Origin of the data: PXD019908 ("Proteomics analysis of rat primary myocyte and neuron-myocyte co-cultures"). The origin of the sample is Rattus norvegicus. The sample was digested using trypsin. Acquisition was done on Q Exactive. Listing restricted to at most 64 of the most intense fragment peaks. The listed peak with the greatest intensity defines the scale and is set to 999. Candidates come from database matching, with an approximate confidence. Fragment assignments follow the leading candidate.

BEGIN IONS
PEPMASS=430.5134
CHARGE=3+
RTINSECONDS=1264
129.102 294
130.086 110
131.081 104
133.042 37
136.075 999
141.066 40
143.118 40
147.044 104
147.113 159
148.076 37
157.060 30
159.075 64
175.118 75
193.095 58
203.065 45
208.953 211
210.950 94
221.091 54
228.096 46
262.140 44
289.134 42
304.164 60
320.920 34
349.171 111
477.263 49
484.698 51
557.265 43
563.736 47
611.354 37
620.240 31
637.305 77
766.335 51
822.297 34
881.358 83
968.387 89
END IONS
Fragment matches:
- 129.10: y1-H2O
- 130.09: y1-NH3
- 131.08: int(GT-CO)
- 133.04: imm C(cam)
- 136.08: imm Y
- 141.07: int(GT-H2O)
- 147.11: y1
- 159.08: int(GT)
- 193.10: a2
- 203.07: int(SD)
- 221.09: b2
- 262.14: y2
- 289.13: int(C(cam)K)
- 349.17: y3
- 477.26: y4
- 484.70: y8++
- 563.74: y10++
- 637.31: y5
- 766.34: y6
- 881.36: y7
- 968.39: y8
Leading candidate: YGTSDEC(cam)KSDK
Probability correct: 99%
PTMs: carbamidomethylation on C7
Mass error: -4.5 ppm
Matched intensity: 75%
Neutral mass: 1288.518 Da
Stretches of unproven order: none